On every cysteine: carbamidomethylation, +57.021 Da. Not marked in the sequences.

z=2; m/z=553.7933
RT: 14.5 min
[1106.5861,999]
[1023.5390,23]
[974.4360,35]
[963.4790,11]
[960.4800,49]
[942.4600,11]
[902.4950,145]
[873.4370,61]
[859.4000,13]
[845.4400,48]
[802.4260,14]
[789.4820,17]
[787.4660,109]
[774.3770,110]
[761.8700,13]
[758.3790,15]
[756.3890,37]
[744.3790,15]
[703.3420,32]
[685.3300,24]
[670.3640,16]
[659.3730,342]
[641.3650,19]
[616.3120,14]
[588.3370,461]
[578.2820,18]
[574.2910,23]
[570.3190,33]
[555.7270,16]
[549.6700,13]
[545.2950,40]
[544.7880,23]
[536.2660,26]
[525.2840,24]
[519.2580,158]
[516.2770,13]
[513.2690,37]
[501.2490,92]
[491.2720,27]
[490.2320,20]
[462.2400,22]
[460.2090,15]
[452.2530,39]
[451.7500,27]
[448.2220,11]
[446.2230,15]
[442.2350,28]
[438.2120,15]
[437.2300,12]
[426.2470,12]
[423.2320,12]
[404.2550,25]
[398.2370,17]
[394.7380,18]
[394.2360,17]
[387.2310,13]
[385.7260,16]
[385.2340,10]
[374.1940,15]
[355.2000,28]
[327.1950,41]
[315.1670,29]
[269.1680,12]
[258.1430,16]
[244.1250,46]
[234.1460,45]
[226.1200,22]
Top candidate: GFDKAPSAVSK
Confidence: confident
Mods: none | Formula: C49H79N13O16 | Precursor error: -4.3 ppm | Intensity explained: 79% | Measured neutral mass: 1105.572 Da | Residues whose order the peaks leave open: none
Assigned peaks: y2 234.15, internal SAV 258.14, internal DKA 315.17, internal PSAV 355.20, y8-H2O++ 385.23, y8-NH3++ 385.73, y4-NH3 387.23, y8++ 394.24, y4 404.26, b9++ 437.23, b4 448.22, y9++ 451.75, b5-H2O 501.25, y10-H2O++ 516.28, b5 519.26, y10++ 525.28, prec-H2O++ 544.79, y6-H2O 570.32, y6 588.34, b6 616.31, y7-H2O 641.37, y7 659.37, b7-H2O 685.33, b7 703.34, b8 774.38, y8 787.47, b9 873.44, y9 902.50, b10-H2O 942.46, b10 960.48, prec 1106.59

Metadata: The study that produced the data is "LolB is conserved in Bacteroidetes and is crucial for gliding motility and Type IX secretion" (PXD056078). Sample species: Flavobacterium johnsoniae. Digestion was done with trypsin. Mass spectrometer: timsTOF Pro.